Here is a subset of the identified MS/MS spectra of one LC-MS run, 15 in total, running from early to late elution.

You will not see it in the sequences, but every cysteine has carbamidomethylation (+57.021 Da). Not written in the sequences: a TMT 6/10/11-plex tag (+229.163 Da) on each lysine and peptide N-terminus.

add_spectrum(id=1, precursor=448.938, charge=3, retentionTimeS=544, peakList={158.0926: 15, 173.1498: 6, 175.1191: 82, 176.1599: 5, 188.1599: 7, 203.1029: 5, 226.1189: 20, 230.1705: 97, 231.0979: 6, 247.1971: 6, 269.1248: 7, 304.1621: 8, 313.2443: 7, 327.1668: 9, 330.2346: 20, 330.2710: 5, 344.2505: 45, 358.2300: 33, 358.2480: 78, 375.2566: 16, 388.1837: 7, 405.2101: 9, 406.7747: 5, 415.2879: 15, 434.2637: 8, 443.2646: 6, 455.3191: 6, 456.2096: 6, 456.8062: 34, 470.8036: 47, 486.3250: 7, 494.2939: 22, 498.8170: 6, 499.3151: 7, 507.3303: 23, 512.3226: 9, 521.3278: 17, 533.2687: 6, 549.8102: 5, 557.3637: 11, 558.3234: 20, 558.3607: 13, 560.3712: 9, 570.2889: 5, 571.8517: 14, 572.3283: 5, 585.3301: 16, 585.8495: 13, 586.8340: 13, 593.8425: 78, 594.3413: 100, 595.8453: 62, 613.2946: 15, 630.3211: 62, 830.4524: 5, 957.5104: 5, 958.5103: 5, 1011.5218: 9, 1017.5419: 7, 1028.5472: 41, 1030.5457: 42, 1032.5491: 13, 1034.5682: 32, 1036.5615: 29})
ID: QKPQTER (99%)
Modifications: only the fixed ones; Molecular formula: C52[13C]8H103N15[15N]2O17; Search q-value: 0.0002; Precursor neutral mass: 1343.792 Da
Assignments: 230.17: intact tag, 175.12: y1, 358.25: b2 2+, 630.32: y5, 470.80: b4 2+, 358.23: b1, 494.29: y6 2+, 330.23: a1, 521.33: b5 2+, 158.09: y1-NH3, 613.29: y5-NH3, 585.85: b6 2+, 327.17: PQT internal, 512.32: b5-H2O 2+, 405.21: y3, 304.16: y2, 388.18: y3-NH3, 456.21: PQTE internal, 533.27: y4, 443.26: parent-NH3 3+, 406.77: b3 2+

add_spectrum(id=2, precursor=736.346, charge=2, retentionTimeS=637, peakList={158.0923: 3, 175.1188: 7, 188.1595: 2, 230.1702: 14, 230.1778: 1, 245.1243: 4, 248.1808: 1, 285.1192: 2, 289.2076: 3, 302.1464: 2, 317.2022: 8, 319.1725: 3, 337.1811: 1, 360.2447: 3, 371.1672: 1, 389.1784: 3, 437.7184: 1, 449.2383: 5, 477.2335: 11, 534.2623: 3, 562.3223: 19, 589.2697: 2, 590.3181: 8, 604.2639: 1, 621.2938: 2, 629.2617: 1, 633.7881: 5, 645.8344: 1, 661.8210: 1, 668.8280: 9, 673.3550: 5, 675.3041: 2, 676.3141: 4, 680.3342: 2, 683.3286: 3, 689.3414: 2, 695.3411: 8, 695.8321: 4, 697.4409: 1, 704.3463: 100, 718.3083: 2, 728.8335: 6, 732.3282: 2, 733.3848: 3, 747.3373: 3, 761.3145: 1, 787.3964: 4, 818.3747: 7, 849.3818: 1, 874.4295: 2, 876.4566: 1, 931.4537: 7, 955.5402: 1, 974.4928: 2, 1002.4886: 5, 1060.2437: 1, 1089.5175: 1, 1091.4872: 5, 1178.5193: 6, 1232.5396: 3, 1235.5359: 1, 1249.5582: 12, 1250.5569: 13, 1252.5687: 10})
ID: SCIM[+15.9949]NSGASGSR (99%)
Modifications: oxidation on M4; Molecular formula: C53[13C]4H99N18[15N]O22S2; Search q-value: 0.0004; Precursor neutral mass: 1470.677 Da
Assignments: 704.35: parent-CH4SO 2+, 562.32: a3, 230.17: intact tag, 477.23: b2, 590.32: b3, 317.20: b1, 931.45: y10-CH4SO, 818.37: y9-CH4SO, 175.12: y1, 1002.49: b8-CH4SO, 449.24: a2, 1091.49: y11-CH4SO, 673.36: b4-CH4SO, 787.40: b5-CH4SO, 245.12: y2-NH3, 158.09: y1-NH3, 389.18: y4-NH3, 534.26: y6, 289.21: a1, 319.17: y3, 302.15: y3-NH3, 718.31: y8-NH3, 621.29: y7, 874.43: b6-CH4SO, 1089.52: b9-CH4SO, 604.26: y7-NH3

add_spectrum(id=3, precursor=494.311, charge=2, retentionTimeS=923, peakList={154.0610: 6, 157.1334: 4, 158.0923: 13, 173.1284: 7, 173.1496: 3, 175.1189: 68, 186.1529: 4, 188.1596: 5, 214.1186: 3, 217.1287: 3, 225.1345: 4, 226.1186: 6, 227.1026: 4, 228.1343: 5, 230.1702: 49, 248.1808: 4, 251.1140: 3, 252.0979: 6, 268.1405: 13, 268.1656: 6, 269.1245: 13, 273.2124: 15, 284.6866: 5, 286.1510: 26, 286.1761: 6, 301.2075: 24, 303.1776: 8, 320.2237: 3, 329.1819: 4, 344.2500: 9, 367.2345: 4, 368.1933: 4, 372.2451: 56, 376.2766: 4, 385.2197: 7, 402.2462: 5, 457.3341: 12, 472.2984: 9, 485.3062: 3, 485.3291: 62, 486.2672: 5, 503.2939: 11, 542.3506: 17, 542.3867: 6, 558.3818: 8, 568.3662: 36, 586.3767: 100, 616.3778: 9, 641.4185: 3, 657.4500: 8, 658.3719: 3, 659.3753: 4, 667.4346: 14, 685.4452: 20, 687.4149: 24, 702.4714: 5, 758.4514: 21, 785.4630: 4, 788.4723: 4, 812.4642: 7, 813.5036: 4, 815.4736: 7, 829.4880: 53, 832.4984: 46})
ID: AAITVQR (99%)
Modifications: only the fixed ones; Molecular formula: C40[13C]4H79N12[15N]O12; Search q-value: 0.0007; Precursor neutral mass: 986.607 Da
Assignments: 586.38: b4, 175.12: y1, 485.33: b3, 372.25: b2, 230.17: intact tag, 568.37: b4-H2O, 286.15: y2-NH3, 301.21: b1, 687.41: y6, 685.45: b5, 273.21: a1, 667.43: b5-H2O, 158.09: y1-NH3, 457.33: a3, 503.29: y4, 344.25: a2, 616.38: y5, 657.45: a5, 303.18: y2, 558.38: a4, 385.22: y3-NH3, 286.18: AIT internal, 268.17: AIT-H2O internal, 486.27: y4-NH3, 402.25: y3, 228.13: VQ internal, 813.50: b6, 329.18: TVQ internal, 485.31: parent-H2O 2+

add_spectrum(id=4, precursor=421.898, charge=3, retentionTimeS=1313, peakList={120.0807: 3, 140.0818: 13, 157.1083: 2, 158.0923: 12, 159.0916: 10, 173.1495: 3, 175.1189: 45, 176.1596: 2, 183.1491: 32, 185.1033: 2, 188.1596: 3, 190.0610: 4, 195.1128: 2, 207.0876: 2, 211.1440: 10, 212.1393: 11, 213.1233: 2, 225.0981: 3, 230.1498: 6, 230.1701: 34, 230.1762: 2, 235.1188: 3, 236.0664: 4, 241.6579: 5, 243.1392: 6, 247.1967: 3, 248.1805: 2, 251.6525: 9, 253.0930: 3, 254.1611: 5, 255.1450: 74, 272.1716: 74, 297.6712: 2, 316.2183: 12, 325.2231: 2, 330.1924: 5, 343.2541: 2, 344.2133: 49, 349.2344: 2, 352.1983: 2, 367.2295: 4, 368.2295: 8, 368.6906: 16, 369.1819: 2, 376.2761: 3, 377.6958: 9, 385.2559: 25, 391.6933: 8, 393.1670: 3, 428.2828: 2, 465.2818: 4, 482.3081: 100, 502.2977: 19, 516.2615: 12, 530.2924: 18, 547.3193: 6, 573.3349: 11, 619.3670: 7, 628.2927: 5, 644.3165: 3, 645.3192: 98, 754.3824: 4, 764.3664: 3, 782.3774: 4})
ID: NWDHPLPR (99%)
Modifications: only the fixed ones; Molecular formula: C55[13C]4H87N16[15N]O14; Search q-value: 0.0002; Precursor neutral mass: 1262.672 Da
Assignments: 482.31: y4, 645.32: b3, 272.17: y2, 255.15: y2-NH3, 344.21: b1, 175.12: y1, 230.17: intact tag, 183.15: PL-CO internal, 385.26: y3, 502.30: a2, 530.29: b2, 316.22: a1, 158.09: y1-NH3, 159.09: Imm-W, 211.14: PL internal, 391.69: b4 2+, 368.23: y3-NH3, 619.37: y5, 254.16: y2-H2O, 241.66: y4 2+, 628.29: b3-NH3, 465.28: y4-NH3, 754.38: a4, 782.38: b4, 235.12: HP internal, 253.09: DH internal, 764.37: b4-H2O, 225.10: DH-CO internal, 157.11: y1-H2O

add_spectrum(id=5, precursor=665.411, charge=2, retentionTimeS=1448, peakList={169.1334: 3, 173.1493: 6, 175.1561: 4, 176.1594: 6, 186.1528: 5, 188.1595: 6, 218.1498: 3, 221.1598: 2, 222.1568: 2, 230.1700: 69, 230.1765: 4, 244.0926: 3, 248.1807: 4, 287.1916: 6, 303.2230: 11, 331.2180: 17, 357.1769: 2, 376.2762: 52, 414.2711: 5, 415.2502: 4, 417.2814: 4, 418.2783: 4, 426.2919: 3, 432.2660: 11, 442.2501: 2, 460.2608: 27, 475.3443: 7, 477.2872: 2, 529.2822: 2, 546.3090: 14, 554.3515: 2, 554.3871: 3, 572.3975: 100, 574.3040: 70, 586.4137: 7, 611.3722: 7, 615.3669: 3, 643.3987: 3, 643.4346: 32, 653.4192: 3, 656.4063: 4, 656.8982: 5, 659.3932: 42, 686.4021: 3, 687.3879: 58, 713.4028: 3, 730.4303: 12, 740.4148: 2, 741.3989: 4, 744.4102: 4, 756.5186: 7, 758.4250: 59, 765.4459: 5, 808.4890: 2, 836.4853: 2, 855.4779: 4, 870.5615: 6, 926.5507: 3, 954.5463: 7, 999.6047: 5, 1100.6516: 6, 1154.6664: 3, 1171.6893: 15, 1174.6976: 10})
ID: TENLAPVK (99%)
Modifications: only the fixed ones; Molecular formula: C54[13C]8H106N12[15N]2O17; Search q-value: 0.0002; Precursor neutral mass: 1328.807 Da
Assignments: 572.40: y3, 574.30: b3, 230.17: intact tag, 758.43: b5, 687.39: b4, 376.28: y1, 659.39: a4, 643.43: y4, 460.26: b2, 331.22: b1, 546.31: a3, 730.43: a5, 303.22: a1, 432.27: a2, 475.34: y2, 954.55: b7, 756.52: y5, 870.56: y6, 999.60: y7, 656.90: parent-NH3 2+, 855.48: b6, 656.41: parent-H2O 2+, 741.40: b5-NH3, 926.55: a7, 244.09: EN internal, 554.39: y3-H2O, 740.41: b5-H2O, 442.25: b2-H2O, 357.18: ENL internal

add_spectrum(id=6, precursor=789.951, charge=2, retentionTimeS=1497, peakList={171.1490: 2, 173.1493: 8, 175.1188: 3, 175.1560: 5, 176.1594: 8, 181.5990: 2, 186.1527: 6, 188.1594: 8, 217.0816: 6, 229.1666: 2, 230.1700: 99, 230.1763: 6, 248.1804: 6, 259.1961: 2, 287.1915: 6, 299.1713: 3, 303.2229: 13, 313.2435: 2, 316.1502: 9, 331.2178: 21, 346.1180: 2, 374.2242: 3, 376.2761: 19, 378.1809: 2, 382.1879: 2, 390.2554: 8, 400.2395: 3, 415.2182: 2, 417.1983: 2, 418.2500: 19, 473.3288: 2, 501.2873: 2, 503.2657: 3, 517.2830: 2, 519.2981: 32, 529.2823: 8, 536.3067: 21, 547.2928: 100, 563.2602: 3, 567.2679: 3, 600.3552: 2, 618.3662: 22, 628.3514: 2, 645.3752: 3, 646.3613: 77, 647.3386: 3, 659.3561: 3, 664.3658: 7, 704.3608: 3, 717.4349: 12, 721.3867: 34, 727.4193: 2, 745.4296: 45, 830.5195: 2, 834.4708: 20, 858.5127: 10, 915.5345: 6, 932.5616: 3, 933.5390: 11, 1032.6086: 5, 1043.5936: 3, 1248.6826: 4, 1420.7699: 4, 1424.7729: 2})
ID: TSEVVIGQCK (99%)
Modifications: only the fixed ones; Molecular formula: C62[13C]8H121N15[15N]2O21S; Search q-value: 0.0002; Precursor neutral mass: 1577.887 Da
Assignments: 547.29: b3, 230.17: intact tag, 646.36: b4, 745.43: b5, 721.39: y4, 519.30: a3, 618.37: a4, 331.22: b1, 536.31: y2, 834.47: y5, 376.28: y1, 418.25: b2, 303.22: a1, 717.43: a5, 933.54: y6, 858.51: b6, 316.15: SEV internal, 390.26: a2, 529.28: b3-H2O, 664.37: y3, 217.08: SE internal, 915.53: b7, 1032.61: y7, 1248.68: y9, 647.34: y3-NH3, 1043.59: b8, 400.24: b2-H2O, 299.17: IGQ internal, 704.36: y4-NH3, 727.42: b5-H2O, 346.12: GQC internal, 415.22: SEVV internal, 628.35: b4-H2O, 830.52: a6

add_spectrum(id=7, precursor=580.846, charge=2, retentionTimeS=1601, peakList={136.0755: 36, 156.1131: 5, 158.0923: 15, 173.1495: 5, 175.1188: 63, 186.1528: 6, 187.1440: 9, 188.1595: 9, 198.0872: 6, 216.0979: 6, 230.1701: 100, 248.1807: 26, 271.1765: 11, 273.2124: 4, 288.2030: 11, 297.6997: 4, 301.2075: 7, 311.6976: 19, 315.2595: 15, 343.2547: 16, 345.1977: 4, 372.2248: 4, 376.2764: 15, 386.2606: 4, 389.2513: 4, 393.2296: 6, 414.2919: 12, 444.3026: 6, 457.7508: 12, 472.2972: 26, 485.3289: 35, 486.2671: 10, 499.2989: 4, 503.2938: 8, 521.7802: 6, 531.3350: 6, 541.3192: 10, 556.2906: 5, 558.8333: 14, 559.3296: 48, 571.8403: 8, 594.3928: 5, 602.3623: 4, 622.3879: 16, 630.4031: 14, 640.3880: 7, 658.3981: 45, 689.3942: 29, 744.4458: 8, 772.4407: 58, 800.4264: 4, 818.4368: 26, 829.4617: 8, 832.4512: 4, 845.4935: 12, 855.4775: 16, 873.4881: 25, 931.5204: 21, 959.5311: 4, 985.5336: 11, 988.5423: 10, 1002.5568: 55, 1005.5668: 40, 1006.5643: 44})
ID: LESVNTLR (99%)
Modifications: only the fixed ones; Molecular formula: C47[13C]4H90N13[15N]O16; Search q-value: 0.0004; Precursor neutral mass: 1159.677 Da
Assignments: 230.17: intact tag, 175.12: y1, 772.44: b5, 559.33: b3, 658.40: b4, 689.39: y6, 818.44: y7, 472.30: b2, 873.49: b6, 343.25: b1, 855.48: b6-H2O, 315.26: a1, 158.09: y1-NH3, 630.40: a4, 845.49: a6, 271.18: y2-NH3, 288.20: y2, 541.32: b3-H2O, 486.27: y4-NH3, 503.29: y4, 571.84: parent-H2O 2+, 744.45: a5, 640.39: b4-H2O, 216.10: NT internal, 444.30: a2, 531.34: a3, 198.09: NT-H2O internal, 345.20: y6 2+, 602.36: y5, 389.25: y3, 372.22: y3-NH3, 800.43: y7-H2O

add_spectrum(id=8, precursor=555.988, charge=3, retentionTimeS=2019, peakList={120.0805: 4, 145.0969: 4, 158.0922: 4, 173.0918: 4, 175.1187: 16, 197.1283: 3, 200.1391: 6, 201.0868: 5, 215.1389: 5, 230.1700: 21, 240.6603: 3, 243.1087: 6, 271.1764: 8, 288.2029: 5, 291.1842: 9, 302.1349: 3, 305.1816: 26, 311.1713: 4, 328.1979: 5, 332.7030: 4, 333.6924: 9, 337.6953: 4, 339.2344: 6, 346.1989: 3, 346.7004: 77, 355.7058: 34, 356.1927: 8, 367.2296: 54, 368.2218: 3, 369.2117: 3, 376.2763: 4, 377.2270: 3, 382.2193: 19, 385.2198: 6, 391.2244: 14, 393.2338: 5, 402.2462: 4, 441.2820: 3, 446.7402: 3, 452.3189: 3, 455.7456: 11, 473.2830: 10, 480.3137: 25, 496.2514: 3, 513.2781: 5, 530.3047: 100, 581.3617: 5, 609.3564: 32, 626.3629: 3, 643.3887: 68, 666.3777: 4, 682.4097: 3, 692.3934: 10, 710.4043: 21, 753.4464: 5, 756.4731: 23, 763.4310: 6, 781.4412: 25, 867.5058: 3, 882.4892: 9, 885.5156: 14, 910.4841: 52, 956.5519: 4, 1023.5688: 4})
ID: HLETAEILGANIR (99%)
Modifications: only the fixed ones; Molecular formula: C70[13C]4H125N20[15N]O22; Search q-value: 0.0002; Precursor neutral mass: 1664.942 Da
Assignments: 530.30: y5, 346.70: b4-H2O 2+, 643.39: y6, 367.23: b1, 910.48: b6, 355.71: b4 2+, 609.36: b3, 305.18: b3 2+, 781.44: b5, 480.31: b2, 756.47: y7, 230.17: intact tag, 710.40: b4, 382.22: b5-H2O 2+, 175.12: y1, 391.22: b5 2+, 885.52: y8, 455.75: b6 2+, 473.28: y4, 692.39: b4-H2O, 882.49: a6, 271.18: y2-NH3, 356.19: LGAN internal, 339.23: a1, 763.43: b5-H2O, 385.22: y3-NH3, 243.11: GAN internal, 581.36: a3, 513.28: y5-NH3, 753.45: a5, 201.09: AE internal, 288.20: y2, 1023.57: b7, 173.09: TA internal, 158.09: y1-NH3, 145.10: TA-CO internal, 956.55: y9, 402.25: y3, 240.66: b2 2+, 867.51: y8-H2O, 446.74: b6-H2O 2+, 682.41: a4, 626.36: y6-NH3, 452.32: a2, 302.13: ETA internal

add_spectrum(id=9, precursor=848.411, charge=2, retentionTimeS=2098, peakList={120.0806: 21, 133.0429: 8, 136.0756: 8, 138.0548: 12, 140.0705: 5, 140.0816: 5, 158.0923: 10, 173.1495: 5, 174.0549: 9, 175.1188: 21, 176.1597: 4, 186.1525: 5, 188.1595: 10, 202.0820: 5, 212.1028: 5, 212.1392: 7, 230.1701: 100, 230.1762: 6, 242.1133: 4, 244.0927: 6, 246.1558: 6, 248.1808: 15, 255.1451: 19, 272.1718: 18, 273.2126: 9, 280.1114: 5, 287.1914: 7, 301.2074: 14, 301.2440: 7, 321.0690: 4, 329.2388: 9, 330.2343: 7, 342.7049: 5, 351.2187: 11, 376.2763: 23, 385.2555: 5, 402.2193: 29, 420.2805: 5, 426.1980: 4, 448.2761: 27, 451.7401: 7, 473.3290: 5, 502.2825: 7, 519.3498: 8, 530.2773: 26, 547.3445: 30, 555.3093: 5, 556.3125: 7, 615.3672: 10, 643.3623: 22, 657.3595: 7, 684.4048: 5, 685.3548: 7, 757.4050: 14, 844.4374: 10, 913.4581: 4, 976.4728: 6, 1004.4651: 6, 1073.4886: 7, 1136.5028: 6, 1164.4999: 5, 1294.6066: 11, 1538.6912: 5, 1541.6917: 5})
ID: GDQLNSCCFLPR (99%)
Modifications: only the fixed ones; Molecular formula: C68[13C]4H115N20[15N]O22S2; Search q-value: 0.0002; Precursor neutral mass: 1694.807 Da
Assignments: 230.17: intact tag, 402.22: b2, 530.28: b3, 643.36: b4, 175.12: y1, 120.08: Imm-F, 255.15: y2-NH3, 272.17: y2, 757.41: b5, 1294.61: y10, 615.37: a4, 844.44: b6, 158.09: y1-NH3, 133.04: Imm-C(cam), 287.19: b1, 502.28: a3, 1004.47: b7, 976.47: a7, 1136.50: a8, 1164.50: b8, 385.26: y3

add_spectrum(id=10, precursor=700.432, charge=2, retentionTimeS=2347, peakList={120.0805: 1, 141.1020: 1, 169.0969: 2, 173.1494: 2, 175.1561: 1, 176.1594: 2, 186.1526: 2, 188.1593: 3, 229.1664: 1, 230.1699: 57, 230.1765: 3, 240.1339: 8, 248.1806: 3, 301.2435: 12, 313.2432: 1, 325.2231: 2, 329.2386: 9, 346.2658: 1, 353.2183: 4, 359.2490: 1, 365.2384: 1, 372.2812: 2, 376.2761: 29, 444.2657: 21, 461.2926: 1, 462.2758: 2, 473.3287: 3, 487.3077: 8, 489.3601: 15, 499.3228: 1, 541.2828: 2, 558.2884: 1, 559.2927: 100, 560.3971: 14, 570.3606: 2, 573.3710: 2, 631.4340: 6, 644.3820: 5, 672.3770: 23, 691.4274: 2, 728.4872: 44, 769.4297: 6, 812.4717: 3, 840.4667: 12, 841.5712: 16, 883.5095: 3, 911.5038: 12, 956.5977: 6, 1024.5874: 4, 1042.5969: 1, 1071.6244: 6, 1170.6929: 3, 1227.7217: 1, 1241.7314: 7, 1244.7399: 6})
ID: VDDLPAALK (99%)
Modifications: only the fixed ones; Molecular formula: C58[13C]8H112N12[15N]2O18; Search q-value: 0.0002; Precursor neutral mass: 1398.849 Da
Assignments: 559.29: b3, 230.17: intact tag, 728.49: y5, 376.28: y1, 672.38: b4, 444.27: b2, 841.57: y6, 489.36: y2, 560.40: y3, 301.24: a1, 911.50: b7, 840.47: b6, 329.24: b1, 240.13: PAA internal, 631.43: y4, 1071.62: y8, 769.43: b5, 956.60: y7, 644.38: a4, 1024.59: b8, 353.22: LPAA internal, 812.47: a6, 883.51: a7, 169.10: PA internal, 541.28: b3-H2O, 691.43: parent-H2O 2+, 141.10: PA-CO internal, 359.25: y1-NH3

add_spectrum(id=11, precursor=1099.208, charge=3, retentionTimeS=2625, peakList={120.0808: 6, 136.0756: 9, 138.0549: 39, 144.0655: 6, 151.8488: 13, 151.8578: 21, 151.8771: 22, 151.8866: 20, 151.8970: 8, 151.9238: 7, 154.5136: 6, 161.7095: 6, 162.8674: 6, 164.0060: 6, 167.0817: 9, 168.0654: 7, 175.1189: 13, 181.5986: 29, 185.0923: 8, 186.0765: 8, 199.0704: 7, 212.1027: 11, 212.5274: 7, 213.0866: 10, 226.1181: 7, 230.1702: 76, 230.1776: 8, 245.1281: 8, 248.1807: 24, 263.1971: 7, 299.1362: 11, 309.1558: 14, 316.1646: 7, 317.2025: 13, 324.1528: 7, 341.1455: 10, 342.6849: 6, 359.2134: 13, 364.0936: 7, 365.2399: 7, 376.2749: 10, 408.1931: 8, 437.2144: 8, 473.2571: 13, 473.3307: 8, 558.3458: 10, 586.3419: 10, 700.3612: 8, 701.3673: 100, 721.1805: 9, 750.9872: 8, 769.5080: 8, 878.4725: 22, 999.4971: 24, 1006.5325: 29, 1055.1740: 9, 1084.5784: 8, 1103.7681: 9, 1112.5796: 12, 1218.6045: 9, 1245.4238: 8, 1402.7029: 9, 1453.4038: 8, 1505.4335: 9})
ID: ENLDPSNLM[+15.9949]PPPNQTPSPDQPFALSTSR (90%)
Modifications: oxidation on M9; Molecular formula: C139[13C]4H224N37[15N]O49S; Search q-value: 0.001; Precursor neutral mass: 3294.602 Da
Assignments: 701.37: b4, 230.17: intact tag, 1006.53: y9, 999.50: b7, 878.47: y8, 309.16: PPN internal, 175.12: y1, 359.21: b1, 473.26: b2, 1112.58: b8, 299.14: PSN internal, 586.34: b3, 341.15: PDQ internal, 558.35: a3, 1402.70: y13, 1218.60: y11, 245.13: y2-NH3, 1084.58: a8, 437.21: PPNQ internal, 316.16: PFA internal, 120.08: Imm-F

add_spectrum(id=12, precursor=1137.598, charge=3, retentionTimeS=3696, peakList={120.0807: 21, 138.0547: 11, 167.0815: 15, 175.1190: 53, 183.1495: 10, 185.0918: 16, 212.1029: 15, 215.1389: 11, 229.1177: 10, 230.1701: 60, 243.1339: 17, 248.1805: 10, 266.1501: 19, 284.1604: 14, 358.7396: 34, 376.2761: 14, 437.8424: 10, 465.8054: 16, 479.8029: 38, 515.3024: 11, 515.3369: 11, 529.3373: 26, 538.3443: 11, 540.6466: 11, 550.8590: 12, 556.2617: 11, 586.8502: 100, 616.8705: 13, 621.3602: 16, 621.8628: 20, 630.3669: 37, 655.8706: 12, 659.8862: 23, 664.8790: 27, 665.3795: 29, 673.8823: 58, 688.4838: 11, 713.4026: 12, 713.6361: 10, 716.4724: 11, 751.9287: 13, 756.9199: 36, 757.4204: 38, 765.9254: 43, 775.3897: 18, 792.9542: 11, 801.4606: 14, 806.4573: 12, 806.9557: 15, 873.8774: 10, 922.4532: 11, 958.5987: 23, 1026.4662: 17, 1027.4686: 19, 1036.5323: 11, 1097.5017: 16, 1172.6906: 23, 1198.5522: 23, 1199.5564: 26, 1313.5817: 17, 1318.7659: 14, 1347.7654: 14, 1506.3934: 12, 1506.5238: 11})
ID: KEIEVDSSPSVLEILDTAGTEQFASMR (90%)
Modifications: only the fixed ones; Molecular formula: C142[13C]8H246N34[15N]2O51S; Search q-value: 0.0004; Precursor neutral mass: 3409.772 Da
Assignments: 586.85: b6 2+, 230.17: intact tag, 673.88: b8 2+, 175.12: y1, 765.93: b10 2+, 479.80: b4 2+, 757.42: b10-H2O 2+ isotope, 630.37: b7 2+, 756.92: b10-H2O 2+, 358.74: b2 2+, 665.38: b8-H2O 2+ isotope, 664.88: b8-H2O 2+, 1199.56: y11 isotope, 529.34: b5 2+, 1172.69: b6, 1198.55: y11, 958.60: b4, 120.08: Imm-F, 621.86: b7-H2O 2+ isotope, 1027.47: y9 isotope, 266.15: PSV-H2O internal, 1026.47: y9, 243.13: EI internal, 1313.58: y12, 621.36: b7-H2O 2+, 1097.50: y10, 185.09: SP internal, 806.96: b11-H2O 2+ isotope, 167.08: SP-H2O internal, 284.16: PSV internal, 713.40: b9-H2O 2+, 806.46: b11-H2O 2+, 716.47: b2, 215.14: EI-CO internal, 229.12: EV internal

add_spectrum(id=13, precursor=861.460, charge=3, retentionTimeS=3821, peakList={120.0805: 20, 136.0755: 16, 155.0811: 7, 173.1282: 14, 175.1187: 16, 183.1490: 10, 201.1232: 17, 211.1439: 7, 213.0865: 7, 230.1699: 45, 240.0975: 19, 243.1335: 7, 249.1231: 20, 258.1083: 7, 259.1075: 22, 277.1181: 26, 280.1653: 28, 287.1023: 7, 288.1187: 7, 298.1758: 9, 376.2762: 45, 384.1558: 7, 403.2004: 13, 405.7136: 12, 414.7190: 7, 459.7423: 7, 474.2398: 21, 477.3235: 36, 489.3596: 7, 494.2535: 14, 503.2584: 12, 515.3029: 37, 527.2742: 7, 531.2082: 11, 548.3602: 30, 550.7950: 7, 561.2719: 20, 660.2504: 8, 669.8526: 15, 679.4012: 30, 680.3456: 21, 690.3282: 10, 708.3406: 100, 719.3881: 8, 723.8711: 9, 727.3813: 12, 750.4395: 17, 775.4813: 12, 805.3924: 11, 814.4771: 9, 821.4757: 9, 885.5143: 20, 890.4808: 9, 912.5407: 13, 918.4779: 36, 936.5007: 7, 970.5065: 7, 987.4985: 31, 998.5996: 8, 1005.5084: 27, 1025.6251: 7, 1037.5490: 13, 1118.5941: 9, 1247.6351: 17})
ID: LGDPDTAATVEEEIHQVLFLR (90%)
Modifications: only the fixed ones; Molecular formula: C112[13C]4H185N28[15N]O37; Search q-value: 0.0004; Precursor neutral mass: 2581.358 Da
Assignments: 230.17: intact tag, 515.30: b3, 548.36: y4, 120.08: Imm-F, 175.12: y1, 912.54: y7, 775.48: y6, 727.38: b5, 1025.63: y8, 970.51: b8
Likely also present: QDSFPISLEQAVTDAAMATK [z=3] - 376.28: y1, 477.32: y2, 679.40: y4, 750.44: y5, 821.48: y6, 936.50: y7, 1037.55: y8

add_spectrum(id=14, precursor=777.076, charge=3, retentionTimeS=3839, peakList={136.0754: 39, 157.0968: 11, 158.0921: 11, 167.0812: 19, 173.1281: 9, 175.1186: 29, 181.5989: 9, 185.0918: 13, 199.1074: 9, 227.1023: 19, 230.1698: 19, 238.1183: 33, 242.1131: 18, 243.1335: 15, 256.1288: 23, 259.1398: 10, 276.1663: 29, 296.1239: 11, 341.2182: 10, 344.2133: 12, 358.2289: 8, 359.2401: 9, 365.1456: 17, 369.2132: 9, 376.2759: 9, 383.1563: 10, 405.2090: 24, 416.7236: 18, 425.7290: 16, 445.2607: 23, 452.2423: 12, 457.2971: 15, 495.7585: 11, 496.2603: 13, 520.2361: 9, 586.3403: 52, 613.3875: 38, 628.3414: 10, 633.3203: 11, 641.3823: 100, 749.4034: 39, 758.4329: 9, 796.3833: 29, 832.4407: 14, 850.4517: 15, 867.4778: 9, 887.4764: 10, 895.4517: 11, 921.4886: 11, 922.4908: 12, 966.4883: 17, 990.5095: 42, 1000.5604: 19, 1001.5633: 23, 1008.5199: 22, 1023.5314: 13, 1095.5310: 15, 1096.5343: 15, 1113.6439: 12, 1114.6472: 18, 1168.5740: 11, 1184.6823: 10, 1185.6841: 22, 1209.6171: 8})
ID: NLEYTASLLEAVYIDETR (99%)
Modifications: only the fixed ones; Molecular formula: C101[13C]4H166N23[15N]O35; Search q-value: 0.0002; Precursor neutral mass: 2328.206 Da
Assignments: 586.34: b3, 990.51: b7-H2O, 136.08: Imm-Y, 749.40: b4, 175.12: y1, 796.38: y6, 276.17: y2, 405.21: y3, 1008.52: b7, 230.17: intact tag, 966.49: y8, 1096.53: y9 isotope, 1095.53: y9, 850.45: b5, 457.30: b2, 832.44: b5-H2O, 344.21: b1, 922.49: b6 isotope, 158.09: y1-NH3, 633.32: y5, 921.49: b6, 895.45: y7, 259.14: y2-NH3, 520.24: y4

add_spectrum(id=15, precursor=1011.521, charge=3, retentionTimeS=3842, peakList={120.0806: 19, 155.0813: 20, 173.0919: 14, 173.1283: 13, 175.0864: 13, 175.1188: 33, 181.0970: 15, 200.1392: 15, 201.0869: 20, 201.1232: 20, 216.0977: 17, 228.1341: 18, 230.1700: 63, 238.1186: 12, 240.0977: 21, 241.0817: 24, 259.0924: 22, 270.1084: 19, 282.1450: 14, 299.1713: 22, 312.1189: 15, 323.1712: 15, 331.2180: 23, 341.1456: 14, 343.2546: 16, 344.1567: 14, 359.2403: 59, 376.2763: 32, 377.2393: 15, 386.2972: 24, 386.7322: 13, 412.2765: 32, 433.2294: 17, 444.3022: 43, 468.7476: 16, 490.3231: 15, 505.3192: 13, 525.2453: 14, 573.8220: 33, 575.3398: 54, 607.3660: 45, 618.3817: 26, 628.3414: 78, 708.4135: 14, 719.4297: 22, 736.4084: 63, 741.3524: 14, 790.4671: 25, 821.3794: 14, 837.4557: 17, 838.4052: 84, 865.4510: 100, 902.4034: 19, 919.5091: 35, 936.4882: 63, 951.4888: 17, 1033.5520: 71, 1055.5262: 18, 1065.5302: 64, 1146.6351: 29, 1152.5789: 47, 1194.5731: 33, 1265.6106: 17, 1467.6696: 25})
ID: FLQTAENILSLETAQELPPEEAM[+15.9949]GR (90%)
Modifications: oxidation on M23; Molecular formula: C129[13C]4H215N32[15N]O45S; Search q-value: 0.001; Precursor neutral mass: 3031.541 Da
Assignments: 838.41: y8-CH4SO, 1033.55: b7, 230.17: intact tag, 919.51: b6, 175.12: y1, 1146.64: b8, 618.38: b3, 790.47: b5, 719.43: b4, 120.08: Imm-F, 902.40: y8, 951.49: y9-CH4SO, 490.32: b2, 377.24: b1, 741.35: y7-CH4SO

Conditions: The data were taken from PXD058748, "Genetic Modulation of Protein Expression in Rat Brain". Species sampled: Rattus norvegicus. Conditions of this sample: material: whole brain. Protease: trypsin. The measurements used Orbitrap Fusion as the mass spectrometer and HCD for fragmentation.